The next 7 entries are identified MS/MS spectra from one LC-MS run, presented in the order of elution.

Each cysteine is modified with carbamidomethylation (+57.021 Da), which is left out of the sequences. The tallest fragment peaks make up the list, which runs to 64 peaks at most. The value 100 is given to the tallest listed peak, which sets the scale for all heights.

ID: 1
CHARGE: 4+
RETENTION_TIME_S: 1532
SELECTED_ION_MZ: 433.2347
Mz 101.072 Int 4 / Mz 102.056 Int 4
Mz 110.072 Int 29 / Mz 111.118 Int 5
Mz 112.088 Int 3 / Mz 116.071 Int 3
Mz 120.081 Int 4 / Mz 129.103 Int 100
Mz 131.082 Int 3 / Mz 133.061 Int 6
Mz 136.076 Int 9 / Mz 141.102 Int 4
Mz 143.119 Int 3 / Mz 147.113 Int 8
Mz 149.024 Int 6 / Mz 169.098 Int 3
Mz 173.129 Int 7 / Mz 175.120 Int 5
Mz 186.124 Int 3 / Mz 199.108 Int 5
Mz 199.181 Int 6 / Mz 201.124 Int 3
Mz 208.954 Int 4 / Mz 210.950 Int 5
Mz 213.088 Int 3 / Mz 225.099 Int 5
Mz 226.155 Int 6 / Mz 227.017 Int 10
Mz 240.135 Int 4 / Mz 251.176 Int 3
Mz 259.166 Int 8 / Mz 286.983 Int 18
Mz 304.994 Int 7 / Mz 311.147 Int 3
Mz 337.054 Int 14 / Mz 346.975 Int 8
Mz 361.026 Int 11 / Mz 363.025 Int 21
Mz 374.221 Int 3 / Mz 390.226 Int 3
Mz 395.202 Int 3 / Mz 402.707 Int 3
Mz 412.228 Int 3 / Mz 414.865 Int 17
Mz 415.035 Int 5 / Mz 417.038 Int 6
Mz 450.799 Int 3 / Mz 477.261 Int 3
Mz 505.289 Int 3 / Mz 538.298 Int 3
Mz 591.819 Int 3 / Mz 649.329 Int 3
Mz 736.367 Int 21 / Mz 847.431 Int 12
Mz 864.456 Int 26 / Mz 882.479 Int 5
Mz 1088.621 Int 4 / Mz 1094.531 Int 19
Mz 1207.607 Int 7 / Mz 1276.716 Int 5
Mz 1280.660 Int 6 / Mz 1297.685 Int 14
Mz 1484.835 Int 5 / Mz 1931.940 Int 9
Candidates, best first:
- HSIGKIGGAQNRNYSK (high, 90%)
Calculated mass: 1728.9020 Da
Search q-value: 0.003
Protein's organism: Mus musculus
Order not fixed by the main ion series: H1-S2, I3-G4, G7-N13, Y14-S15
Fragment ions: {"101.072": "Imm-Q", "110.072": "Imm-H", "112.088": "Imm-R-NH3", "129.103": "y1-H2O+", "136.076": "Imm-Y", "147.113": "y1+", "199.108": "y3++", "225.099": "b2+", "395.202": "b4+", "505.289": "b5-H2O+", "649.329": "y5-H2O+", "1094.531": "y10+", "1207.607": "y11+"}

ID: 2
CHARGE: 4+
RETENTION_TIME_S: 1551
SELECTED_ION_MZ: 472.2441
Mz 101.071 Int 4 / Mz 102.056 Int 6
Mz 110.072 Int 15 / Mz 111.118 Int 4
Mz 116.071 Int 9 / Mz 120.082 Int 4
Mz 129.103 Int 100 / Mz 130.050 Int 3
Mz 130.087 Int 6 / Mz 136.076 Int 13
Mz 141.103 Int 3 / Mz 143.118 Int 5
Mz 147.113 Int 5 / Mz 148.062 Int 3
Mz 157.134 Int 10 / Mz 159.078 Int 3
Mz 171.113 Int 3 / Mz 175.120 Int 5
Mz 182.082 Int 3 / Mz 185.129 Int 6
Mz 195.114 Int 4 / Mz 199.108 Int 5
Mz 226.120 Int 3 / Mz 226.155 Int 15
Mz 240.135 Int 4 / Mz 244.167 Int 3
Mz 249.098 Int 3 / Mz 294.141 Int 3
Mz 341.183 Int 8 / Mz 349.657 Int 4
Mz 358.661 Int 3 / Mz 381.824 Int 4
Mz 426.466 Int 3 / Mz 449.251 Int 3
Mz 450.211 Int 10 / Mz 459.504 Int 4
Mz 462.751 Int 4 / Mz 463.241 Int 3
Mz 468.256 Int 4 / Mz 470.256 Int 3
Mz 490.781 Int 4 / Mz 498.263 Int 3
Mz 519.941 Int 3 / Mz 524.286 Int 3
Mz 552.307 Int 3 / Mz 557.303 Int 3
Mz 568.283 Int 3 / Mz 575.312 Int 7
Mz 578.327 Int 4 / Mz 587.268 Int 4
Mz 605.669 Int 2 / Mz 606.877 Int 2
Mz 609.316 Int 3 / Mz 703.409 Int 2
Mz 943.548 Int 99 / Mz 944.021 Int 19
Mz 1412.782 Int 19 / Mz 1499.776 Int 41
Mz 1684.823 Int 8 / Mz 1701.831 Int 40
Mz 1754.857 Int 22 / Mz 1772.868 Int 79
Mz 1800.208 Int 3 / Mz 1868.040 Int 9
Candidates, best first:
- LASDKREKIEEHGSMR (high, 90%)
Calculated mass: 1884.9476 Da
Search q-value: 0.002
Protein's organism: Mus musculus
Order not fixed by the main ion series: S3-D4, K5-E10, G13-M15
Fragment ions: {"102.056": "Imm-E", "110.072": "Imm-H", "157.134": "a2+", "175.120": "y1+", "185.129": "b2+", "244.167": "a3+", "294.141": "y5++", "349.657": "y6-H2O++", "358.661": "y6++", "450.211": "y4+", "498.263": "b5-NH3+", "587.268": "y5+", "1499.776": "y12+", "1684.823": "y14-NH3+", "1701.831": "y14+", "1754.857": "y15-H2O+", "1772.868": "y15+"}

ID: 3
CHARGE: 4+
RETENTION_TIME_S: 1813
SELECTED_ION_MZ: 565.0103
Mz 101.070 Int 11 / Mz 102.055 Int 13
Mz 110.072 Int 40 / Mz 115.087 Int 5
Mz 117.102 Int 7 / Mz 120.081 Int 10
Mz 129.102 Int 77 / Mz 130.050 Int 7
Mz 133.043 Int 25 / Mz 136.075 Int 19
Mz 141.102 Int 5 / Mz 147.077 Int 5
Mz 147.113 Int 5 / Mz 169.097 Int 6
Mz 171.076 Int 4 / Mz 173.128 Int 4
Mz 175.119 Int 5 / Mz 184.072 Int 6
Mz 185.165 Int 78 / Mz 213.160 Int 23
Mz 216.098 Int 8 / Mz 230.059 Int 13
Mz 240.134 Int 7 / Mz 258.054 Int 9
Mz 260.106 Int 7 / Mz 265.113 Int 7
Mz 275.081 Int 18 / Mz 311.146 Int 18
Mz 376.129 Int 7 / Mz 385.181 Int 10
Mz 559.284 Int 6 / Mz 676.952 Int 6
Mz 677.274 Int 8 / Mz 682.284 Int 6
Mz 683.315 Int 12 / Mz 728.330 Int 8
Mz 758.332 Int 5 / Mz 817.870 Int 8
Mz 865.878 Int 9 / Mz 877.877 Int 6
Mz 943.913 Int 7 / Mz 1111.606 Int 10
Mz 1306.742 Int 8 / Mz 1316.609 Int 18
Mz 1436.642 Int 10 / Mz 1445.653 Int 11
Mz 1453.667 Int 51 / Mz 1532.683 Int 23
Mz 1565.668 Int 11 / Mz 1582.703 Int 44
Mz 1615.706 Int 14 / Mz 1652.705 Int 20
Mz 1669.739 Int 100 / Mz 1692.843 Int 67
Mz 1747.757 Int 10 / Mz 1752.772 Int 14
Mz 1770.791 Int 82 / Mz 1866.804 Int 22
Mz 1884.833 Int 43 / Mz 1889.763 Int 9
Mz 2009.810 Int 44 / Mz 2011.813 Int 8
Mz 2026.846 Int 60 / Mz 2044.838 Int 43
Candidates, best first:
- IVCNTSEGGRWGQEQRENH (high, 90%)
Calculated mass: 2256.0090 Da
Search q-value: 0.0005
Protein's organism: Mus musculus
Order not fixed by the main ion series: I1-V2, G8-Q13, Q15-H19
Fragment ions: {"101.070": "Imm-Q", "102.055": "Imm-E", "110.072": "Imm-H", "133.043": "Imm-C(cam)", "185.165": "a2+", "213.160": "b2+", "216.098": "internal NT", "260.106": "internal VC", "275.081": "internal CN", "376.129": "internal CNT", "682.284": "y17+++", "683.315": "y5+", "1436.642": "y12-NH3+", "1445.653": "b13+", "1453.667": "y12+", "1565.668": "y13-NH3+", "1582.703": "y13+", "1652.705": "y14-NH3+", "1669.739": "y14+", "1752.772": "y15-H2O+", "1770.791": "y15+", "1866.804": "y16-H2O+", "1884.833": "y16+", "2026.846": "y17-H2O+", "2044.838": "y17+"}

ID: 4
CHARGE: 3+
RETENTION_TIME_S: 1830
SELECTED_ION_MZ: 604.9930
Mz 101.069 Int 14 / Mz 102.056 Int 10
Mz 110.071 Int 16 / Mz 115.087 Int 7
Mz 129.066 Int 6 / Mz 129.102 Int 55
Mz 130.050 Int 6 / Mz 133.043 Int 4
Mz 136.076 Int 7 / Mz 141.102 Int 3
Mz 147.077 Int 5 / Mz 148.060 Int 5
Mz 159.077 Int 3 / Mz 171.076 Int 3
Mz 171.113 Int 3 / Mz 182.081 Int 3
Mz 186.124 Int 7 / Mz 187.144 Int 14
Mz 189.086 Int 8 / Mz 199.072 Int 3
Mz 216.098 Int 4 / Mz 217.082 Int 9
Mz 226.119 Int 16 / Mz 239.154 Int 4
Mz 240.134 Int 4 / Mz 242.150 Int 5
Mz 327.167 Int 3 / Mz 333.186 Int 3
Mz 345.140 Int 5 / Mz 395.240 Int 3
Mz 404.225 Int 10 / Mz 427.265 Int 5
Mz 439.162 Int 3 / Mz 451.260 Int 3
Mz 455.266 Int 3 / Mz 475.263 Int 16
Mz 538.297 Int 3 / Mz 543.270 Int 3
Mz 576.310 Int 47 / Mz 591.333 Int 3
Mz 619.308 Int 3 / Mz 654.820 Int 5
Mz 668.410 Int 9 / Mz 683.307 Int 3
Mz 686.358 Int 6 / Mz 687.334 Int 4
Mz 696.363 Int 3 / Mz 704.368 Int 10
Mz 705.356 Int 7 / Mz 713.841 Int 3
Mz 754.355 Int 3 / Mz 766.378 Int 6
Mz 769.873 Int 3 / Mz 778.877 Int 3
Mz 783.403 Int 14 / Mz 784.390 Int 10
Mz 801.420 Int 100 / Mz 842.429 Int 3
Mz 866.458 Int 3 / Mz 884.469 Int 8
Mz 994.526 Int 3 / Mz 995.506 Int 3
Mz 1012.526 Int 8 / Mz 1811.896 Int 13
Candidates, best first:
- LGKQLQSEQPQTAAARS (very high, 99%)
Calculated mass: 1811.9490 Da
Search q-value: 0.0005
Protein's organism: Mus musculus
Order not fixed by the main ion series: L1-G2, K3-Q4, L5-Q6, S7-Q9, A15-S17
Fragment ions: {"102.056": "Imm-E", "141.102": "b3-H2O++", "171.113": "b2+", "186.124": "internal GK", "189.086": "internal SE-CO", "199.072": "internal SE-H2O", "216.098": "internal QS", "217.082": "internal SE", "226.119": "internal QP", "242.150": "internal QL", "327.167": "internal PQT", "333.186": "y3+", "345.140": "internal QSE", "404.225": "y4+", "427.265": "b4+", "475.263": "y5+", "576.310": "y6+", "668.410": "b6+", "686.358": "y7-H2O+", "687.334": "y7-NH3+", "696.363": "b13-H2O++", "704.368": "y7+", "783.403": "y8-H2O+", "784.390": "y8-NH3+", "801.420": "y8+", "994.526": "b9-H2O+", "995.506": "b9-NH3+"}

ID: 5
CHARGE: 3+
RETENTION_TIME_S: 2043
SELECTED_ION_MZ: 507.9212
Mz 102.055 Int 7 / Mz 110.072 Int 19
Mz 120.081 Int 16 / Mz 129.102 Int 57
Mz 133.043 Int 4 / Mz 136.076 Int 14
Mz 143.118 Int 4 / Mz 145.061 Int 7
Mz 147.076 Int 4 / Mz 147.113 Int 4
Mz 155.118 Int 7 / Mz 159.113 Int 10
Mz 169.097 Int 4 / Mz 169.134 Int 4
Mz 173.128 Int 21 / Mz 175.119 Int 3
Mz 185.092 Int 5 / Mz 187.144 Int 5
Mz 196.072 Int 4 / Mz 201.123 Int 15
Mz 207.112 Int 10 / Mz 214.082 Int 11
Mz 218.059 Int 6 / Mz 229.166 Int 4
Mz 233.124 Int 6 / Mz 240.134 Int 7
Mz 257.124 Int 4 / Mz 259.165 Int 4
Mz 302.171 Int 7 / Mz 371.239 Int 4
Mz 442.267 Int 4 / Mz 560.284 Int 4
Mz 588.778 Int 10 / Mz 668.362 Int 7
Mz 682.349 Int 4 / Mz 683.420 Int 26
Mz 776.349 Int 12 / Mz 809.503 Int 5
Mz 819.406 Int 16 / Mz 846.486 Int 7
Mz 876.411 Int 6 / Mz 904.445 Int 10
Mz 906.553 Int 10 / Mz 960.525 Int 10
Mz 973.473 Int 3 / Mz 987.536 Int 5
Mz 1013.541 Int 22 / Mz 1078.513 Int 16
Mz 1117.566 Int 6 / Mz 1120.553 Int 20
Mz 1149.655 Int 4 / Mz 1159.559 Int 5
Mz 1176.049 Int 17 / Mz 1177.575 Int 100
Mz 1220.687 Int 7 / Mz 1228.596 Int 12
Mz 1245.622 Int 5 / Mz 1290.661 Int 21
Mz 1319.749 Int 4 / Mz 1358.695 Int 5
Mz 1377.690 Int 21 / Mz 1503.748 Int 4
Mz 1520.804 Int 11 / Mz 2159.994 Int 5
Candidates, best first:
- GSSLGCNYPRKPSV (very high, 99%)
Calculated mass: 1520.7406 Da
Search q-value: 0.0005
Protein's organism: Mus musculus
Order not fixed by the main ion series: G1-S2, P9-K11, P12-V14
Fragment ions: {"133.043": "Imm-C(cam)", "136.076": "Imm-Y", "145.061": "b2+", "214.082": "b3-H2O+", "302.171": "y3+", "683.420": "y6+", "846.486": "y7+", "960.525": "y8+", "1120.553": "y9+", "1159.559": "y10-H2O+", "1177.575": "y10+", "1290.661": "y11+", "1377.690": "y12+"}

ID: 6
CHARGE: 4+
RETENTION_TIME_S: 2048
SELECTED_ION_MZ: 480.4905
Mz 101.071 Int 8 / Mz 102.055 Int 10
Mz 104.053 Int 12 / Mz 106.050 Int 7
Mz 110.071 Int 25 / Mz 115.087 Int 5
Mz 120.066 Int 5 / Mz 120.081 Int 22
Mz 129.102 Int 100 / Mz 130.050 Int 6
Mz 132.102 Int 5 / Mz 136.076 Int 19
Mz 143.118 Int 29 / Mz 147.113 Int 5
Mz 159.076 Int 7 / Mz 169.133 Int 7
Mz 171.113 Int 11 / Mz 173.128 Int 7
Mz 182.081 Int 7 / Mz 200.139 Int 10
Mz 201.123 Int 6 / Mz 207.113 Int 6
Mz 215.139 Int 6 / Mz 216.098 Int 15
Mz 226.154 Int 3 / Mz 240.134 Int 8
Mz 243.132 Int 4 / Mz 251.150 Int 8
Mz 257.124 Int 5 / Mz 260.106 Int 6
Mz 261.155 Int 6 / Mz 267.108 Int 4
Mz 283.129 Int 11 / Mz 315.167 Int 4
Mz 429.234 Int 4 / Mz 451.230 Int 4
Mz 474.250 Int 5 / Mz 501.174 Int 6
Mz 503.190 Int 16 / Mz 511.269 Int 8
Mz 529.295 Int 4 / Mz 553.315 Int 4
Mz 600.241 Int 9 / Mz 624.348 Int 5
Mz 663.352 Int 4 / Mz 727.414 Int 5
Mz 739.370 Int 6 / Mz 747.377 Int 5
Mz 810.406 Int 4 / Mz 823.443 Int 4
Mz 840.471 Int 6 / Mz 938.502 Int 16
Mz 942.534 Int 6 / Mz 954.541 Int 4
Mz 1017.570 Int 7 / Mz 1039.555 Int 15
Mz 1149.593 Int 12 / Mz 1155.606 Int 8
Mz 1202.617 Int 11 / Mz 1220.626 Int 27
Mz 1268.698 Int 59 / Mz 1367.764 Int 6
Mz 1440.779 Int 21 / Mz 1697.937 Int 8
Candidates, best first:
- MQQDPVASSHKIDAKTY (very high, 99%)
Calculated mass: 1917.9255 Da
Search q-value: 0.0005
Protein's organism: Mus musculus
Order not fixed by the main ion series: M1-Q2, S8-K15
Fragment ions: {"101.071": "Imm-Q", "104.053": "Imm-M", "110.071": "Imm-H", "136.076": "Imm-Y", "182.081": "y1+", "260.106": "b2+", "283.129": "y2+", "315.167": "internal DAK", "503.190": "b4+", "511.269": "y14+++", "600.241": "b5+", "810.406": "b15-NH3++", "1149.593": "y10+", "1202.617": "y11-H2O+", "1220.626": "y11+"}

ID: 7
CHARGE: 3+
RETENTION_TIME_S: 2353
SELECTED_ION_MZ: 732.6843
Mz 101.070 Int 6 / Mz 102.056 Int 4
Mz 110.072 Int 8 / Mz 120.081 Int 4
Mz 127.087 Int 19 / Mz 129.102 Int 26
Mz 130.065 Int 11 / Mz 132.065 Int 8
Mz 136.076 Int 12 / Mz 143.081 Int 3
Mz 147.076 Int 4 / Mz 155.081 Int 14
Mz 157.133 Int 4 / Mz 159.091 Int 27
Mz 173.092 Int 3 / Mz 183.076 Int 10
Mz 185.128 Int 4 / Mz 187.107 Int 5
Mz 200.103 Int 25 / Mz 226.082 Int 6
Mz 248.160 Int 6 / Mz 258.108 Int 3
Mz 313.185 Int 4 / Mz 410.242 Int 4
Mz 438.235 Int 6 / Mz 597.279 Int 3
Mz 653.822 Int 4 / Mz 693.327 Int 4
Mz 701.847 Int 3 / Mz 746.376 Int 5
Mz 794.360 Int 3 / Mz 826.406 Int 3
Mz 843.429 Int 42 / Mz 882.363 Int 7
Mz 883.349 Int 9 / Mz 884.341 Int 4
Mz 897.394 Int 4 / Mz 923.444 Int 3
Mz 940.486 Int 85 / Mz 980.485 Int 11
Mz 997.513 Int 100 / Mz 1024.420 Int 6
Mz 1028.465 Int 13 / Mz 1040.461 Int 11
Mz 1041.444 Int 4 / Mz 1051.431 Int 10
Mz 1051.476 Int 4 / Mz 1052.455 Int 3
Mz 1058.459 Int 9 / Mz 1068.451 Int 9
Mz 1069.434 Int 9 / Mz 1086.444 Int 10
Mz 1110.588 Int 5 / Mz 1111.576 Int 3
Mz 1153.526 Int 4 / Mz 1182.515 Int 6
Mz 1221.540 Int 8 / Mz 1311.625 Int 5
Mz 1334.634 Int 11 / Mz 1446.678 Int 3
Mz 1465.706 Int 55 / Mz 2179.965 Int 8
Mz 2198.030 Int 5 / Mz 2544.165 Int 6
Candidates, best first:
- QNGKDQNDWIGPPNNNGVTK (high, 90%)
Calculated mass: 2195.0356 Da
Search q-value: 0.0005
Order not fixed by the main ion series: Q1-W9, N14-V18, T19-K20
Fragment ions: {"101.070": "a1+", "127.087": "internal GP-CO", "129.102": "y1-H2O+", "155.081": "internal GP", "159.091": "Imm-W", "226.082": "b2-NH3+", "248.160": "y2+", "746.376": "y7+", "826.406": "y8-NH3+", "843.429": "y8+", "882.363": "b8-H2O+", "883.349": "b8-NH3+", "923.444": "y9-NH3+", "940.486": "y9+", "980.485": "y10-NH3+", "997.513": "y10+", "1058.459": "a9+", "1068.451": "b9-H2O+", "1069.434": "b9-NH3+", "1086.444": "b9+", "1110.588": "y11+", "1182.515": "b10-NH3+"}

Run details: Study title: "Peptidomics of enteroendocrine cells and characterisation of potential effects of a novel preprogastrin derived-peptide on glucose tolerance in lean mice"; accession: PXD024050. Sample origin: Mus musculus. The peptides were not produced by a protease digestion step. Measured on Q Exactive.